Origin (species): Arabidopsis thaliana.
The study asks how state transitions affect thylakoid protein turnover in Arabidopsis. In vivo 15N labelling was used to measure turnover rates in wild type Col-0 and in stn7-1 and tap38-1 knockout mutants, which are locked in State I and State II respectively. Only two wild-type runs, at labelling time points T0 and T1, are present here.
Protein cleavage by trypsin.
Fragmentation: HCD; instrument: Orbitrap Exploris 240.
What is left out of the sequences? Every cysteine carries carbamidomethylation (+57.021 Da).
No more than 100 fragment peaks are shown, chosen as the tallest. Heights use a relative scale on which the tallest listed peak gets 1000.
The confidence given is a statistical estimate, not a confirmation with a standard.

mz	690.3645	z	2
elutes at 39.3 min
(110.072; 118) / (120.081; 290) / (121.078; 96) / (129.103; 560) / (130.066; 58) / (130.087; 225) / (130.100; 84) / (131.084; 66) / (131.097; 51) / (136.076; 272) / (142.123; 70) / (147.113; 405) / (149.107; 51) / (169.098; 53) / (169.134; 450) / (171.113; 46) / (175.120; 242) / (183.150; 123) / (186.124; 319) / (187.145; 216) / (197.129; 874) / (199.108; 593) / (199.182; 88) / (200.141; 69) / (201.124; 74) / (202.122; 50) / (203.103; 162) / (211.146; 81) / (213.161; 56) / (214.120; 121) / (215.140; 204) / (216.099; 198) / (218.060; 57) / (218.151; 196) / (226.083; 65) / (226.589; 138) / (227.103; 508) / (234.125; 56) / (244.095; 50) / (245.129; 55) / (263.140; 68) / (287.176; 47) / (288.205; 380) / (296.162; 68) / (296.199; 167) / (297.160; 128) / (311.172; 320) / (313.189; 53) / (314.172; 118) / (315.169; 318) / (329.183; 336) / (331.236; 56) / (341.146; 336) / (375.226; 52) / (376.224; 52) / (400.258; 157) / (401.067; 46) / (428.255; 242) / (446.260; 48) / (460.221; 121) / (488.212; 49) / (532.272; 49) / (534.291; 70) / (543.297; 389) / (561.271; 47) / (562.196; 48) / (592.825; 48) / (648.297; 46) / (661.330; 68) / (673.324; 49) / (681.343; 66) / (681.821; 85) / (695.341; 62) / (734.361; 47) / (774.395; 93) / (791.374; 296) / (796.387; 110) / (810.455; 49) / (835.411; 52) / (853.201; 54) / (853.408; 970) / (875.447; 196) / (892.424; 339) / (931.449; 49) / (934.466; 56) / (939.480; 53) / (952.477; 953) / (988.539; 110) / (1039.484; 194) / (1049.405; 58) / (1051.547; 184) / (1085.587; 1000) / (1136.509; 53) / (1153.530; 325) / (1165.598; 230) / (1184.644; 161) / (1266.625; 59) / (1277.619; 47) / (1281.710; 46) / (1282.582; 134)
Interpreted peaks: 175.120 is y1; 288.205 is y2; 532.272 is y4; 695.341 is y5; 796.387 is y6; 853.408 is y7; 952.477 is y8; 1051.547 is y9; 1165.598 is y10; 215.140 is b2; 329.183 is b3; 428.255 is b4; 934.466 is y8-H2O; 197.129 is b2-H2O; 311.172 is b3-H2O; 187.145 is a2; 400.258 is a4; 313.189 is internal NVV; 315.169 is internal TNV; 136.076 is immonium Y
Candidate: ITNVVGTYEDLR (0.99)
Error: +3.8 ppm
Intensity explained: 35%
Apparently also in the isolation window: VPVPLTLEQQEK [z=2] - 147.113 is y1; 296.199 is b3; 875.447 is y7; 988.539 is y8; 1085.587 is y9; 1281.710 is y11